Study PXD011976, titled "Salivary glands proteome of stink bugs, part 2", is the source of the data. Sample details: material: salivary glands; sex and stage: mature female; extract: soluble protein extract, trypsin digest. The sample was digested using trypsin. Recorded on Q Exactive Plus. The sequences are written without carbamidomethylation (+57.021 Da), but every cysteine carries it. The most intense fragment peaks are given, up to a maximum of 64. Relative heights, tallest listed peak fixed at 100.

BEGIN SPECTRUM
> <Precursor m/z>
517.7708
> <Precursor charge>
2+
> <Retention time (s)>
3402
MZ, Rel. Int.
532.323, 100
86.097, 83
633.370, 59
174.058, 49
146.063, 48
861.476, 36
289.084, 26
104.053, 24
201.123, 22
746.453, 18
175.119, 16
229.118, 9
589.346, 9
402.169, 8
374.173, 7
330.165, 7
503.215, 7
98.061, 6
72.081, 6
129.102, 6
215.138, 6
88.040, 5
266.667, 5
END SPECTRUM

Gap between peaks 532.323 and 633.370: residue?
The interval measures 101.047 and matches threonine (T), residue mass 101.048.

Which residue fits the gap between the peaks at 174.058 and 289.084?
The interval measures 115.026 and matches aspartate (D), residue mass 115.027.

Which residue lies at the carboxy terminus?
Arginine, R.

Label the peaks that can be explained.
175.119 (y1 +R) | 532.323 (y4 +PLF) | 266.667 (y4^2) | 633.370 (y5 +T) | 746.453 (y6 +L) | 861.476 (y7 +D) | 174.058 (b1 +[Acetyl]-M) | 289.084 (b2 +D) | 402.169 (b3 +L) | 503.215 (b4 +T) | 146.063 (a1) | 374.173 (a3) | 201.123 (int DL-CO) | 215.138 (int LT) | 229.118 (int DL) | 330.165 (int DLT) | 86.097 (Imm-L/I) | 88.040 (Imm-D) | 104.053 (Imm-M)

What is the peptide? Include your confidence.
[Acetyl]-MDLTPLFR
Chance of being right: 99%
Also possible: none in contention

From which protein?
Syntaxin-18 (NEZAVI_LOCUS15076, A0A9P0HTC1), residues 1 to 8.

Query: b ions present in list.
b1, b2, b3 and b4.

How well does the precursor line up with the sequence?
theoretical_mz=517.7706; error=+0.4 ppm.